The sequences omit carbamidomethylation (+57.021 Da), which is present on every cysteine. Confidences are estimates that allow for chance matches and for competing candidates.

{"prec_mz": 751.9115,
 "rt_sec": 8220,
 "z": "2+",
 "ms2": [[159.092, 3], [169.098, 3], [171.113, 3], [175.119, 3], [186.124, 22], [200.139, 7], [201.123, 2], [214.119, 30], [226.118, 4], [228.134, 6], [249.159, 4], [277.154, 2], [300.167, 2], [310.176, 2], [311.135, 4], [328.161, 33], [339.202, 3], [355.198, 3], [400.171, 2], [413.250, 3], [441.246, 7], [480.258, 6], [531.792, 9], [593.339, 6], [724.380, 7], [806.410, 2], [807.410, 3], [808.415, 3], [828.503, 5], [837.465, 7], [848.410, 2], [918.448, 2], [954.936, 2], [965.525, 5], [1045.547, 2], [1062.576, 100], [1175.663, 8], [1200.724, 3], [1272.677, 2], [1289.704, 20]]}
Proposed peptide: NVNLPQLMLGTFR
Reliability: 0.99
Mods: none; Chemical formula: C67H111N19O18S; Calculated monoisotopic mass: 1501.8075 Da; Matched intensity: 87%; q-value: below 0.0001; Source protein: Membrane protein insertase YidC (yidC, O66561); Location: 55-67; Residues the ladder does not order: N1-V2, G10-F12
Peaks accounted for:
175.119,y(1)+
480.258,y(4)+
593.339,y(5)+
724.380,y(6)+
837.465,y(7)+
965.525,y(8)+
1062.576,y(9)+
531.792,y(9)++
1175.663,y(10)+
1289.704,y(11)+
214.119,b(2)+
328.161,b(3)+
441.246,b(4)+
1045.547,y(9)-NH3+
1272.677,y(11)-NH3+
311.135,b(3)-NH3+
186.124,a(2)+
300.167,a(3)+
413.250,a(4)+
171.113,int(LG)
200.139,int(NL-CO)
226.118,int(PQ)
228.134,int(NL)
339.202,int(LPQ)

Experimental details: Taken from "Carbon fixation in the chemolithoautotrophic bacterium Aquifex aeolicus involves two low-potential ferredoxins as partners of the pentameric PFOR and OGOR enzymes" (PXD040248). The sample was prepared from Aquifex aeolicus. Recorded for this sample: strain: VF5; material: cells; medium: SME mineral medium with thiosulfate under H2/CO2; time: late exponential phase; extract: total protein extract (5% SDS), S-Trap digestion. Digestion was done with trypsin. Spectra from Q Exactive, fragmentation method HCD.